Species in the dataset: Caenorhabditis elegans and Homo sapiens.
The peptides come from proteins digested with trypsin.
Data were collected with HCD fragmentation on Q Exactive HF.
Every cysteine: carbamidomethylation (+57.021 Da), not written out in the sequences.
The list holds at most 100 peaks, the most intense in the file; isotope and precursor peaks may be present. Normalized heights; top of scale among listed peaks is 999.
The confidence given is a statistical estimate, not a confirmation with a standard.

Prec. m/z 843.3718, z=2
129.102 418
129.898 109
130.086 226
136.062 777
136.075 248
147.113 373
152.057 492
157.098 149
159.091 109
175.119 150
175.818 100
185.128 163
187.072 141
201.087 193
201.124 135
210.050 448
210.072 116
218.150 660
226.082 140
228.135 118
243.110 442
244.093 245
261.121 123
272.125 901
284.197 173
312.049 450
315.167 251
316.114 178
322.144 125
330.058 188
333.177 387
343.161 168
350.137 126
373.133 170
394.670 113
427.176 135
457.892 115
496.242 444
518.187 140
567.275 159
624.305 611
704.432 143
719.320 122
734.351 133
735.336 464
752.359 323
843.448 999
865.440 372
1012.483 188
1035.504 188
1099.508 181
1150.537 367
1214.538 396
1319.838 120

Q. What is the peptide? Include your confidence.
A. VGDAEDSM(ox)IQGAYDAK, probability 0.99

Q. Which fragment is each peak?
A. a2 (129.102) | y1-NH3 (130.086) | imm. Y (136.075) | y1 (147.113) | b2 (157.098) | internal DA (187.072) | internal AE (201.087) | y2-NH3 (201.124) | y2 (218.150) | internal GDA (244.093) | b3 (272.125) | y3-H2O (315.167) | internal DAE (316.114) | y3 (333.177) | b4 (343.161) | internal AYD (350.137) | internal GDAE (373.133) | y4 (496.242) | y5 (567.275) | y6 (624.305) | y7-H2O (734.351) | y7-NH3 (735.336) | y7 (752.359) | y8 (865.440) | y9 (1012.483) | y10 (1099.508) | y11-CH4SO (1150.537) | y11 (1214.538)

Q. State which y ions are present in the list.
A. y1, y2, y3, y4, y5, y6, y7, y8, y9, y10 and y11.

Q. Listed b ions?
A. b2, b3 and b4.